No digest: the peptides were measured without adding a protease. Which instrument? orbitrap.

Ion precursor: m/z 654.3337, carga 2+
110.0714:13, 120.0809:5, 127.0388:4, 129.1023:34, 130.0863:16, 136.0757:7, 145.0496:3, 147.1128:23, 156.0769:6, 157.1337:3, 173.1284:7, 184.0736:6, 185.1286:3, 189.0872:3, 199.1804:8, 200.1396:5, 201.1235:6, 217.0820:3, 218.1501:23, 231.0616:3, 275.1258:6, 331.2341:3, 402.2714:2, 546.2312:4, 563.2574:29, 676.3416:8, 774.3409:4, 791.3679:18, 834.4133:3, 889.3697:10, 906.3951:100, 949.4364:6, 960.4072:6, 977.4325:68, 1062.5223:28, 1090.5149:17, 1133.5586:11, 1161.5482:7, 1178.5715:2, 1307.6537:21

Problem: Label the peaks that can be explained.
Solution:
- 147.1128: y1
- 218.1501: y2
- 331.2341: y3
- 402.2714: y4
- 563.2574: b4
- 676.3416: b5
- 791.3679: b6
- 906.3951: b7
- 977.4325: b8
- 1090.5149: b9
- 1161.5482: b10
- 129.1023: y1-H2O
- 130.0863: y1-NH3
- 200.1396: y2-H2O
- 201.1235: y2-NH3
- 546.2312: b4-NH3
- 774.3409: b6-NH3
- 889.3697: b7-NH3
- 960.4072: b8-NH3
- 949.4364: a8
- 1062.5223: a9
- 1133.5586: a10
- 1307.6537: p
- 157.1337: int. AI-CO
- 185.1286: int. AI
- 231.0616: int. DD
- 136.0757: immonium Y

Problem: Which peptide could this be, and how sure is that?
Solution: {"RQYDIDDAIAK": 0.99}

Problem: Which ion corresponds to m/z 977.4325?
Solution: That peak, m/z 977.4325, is b8: the first 8 residues (RQYDIDDA), charge 1+.

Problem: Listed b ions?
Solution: b4, b5, b6, b7, b8, b9 and b10.